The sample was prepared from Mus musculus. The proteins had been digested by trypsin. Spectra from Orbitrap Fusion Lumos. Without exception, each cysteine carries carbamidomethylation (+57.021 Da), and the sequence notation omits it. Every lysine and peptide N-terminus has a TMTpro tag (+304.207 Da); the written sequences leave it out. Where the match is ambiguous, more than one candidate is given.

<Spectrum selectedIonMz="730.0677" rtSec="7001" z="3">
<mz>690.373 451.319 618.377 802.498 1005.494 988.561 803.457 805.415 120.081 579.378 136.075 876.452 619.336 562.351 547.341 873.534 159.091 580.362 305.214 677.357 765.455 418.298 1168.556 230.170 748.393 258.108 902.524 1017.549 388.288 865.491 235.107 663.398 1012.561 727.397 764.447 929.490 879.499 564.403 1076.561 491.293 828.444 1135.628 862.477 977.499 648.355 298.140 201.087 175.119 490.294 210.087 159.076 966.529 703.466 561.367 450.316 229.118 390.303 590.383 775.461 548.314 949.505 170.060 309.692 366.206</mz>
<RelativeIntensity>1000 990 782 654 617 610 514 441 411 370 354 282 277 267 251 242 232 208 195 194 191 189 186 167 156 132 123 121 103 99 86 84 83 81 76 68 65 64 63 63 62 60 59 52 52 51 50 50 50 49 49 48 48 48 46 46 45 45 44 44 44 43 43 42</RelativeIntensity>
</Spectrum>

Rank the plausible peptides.
* LEALAADFSSNWQK | 0.99

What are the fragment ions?
120.081 is immonium F | 159.091 is immonium W | 201.087 is int. EA | 235.107 is int. FS | 258.108 is int. AAD | 305.214 is whole tag | 390.303 is a1 | 418.298 is b1 | 451.319 is y1 | 547.341 is b2 | 561.367 is y2-H2O | 562.351 is y2-NH3 | 579.378 is y2 | 590.383 is a3 | 618.377 is b3 | 765.455 is y3 | 802.498 is b5 | 862.477 is y4-NH3 | 873.534 is b6 | 879.499 is y4 | 949.505 is y5-NH3 | 966.529 is y5 | 988.561 is b7 | 1135.628 is b8

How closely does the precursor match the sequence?
The calculated m/z equals 730.0680; accordingly, the error equals -0.4 ppm.

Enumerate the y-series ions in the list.
y1, y2, y3, y4 and y5.